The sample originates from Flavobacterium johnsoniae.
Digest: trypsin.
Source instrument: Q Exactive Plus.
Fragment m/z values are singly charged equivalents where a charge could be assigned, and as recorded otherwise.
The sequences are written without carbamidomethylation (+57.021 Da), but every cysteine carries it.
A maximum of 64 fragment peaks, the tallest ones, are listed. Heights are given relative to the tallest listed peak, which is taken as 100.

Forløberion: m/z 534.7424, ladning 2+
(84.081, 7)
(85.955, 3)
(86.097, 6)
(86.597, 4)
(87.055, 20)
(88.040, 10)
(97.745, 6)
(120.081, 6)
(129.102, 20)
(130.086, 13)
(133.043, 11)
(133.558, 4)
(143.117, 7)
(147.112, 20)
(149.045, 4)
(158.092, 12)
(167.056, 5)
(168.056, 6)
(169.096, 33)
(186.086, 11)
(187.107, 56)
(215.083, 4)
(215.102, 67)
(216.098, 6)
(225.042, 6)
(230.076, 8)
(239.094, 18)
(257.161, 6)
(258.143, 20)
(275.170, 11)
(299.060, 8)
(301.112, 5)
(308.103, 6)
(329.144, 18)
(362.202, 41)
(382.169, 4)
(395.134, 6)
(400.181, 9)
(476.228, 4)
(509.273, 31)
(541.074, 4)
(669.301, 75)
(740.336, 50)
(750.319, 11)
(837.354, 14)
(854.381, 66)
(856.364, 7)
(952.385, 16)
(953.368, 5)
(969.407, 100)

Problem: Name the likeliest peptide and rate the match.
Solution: VDNACFSQK (0.99)

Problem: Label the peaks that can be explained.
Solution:
y8	969.407
y5	669.301
b2	215.102
y7	854.381
a2	187.107
y6	740.336
y3	362.202
y4	509.273
y1-H2O	129.102
N immonium	87.055
y1	147.112
y2-NH3	258.143
b3	329.144
y8-NH3	952.385
y7-NH3	837.354
y1-NH3	130.086
internal-NA-CO	158.092
C(cam) immonium	133.043
y2	275.170
internal-NA	186.086
D immonium	88.040
b4	400.181
internal-DN	230.076
K-NH3 immonium	84.081
internal-CF	308.103
internal-CFS	395.134
internal-SQ	216.098
F immonium	120.081
y2-H2O	257.161
internal-DNA	301.112
b4-H2O	382.169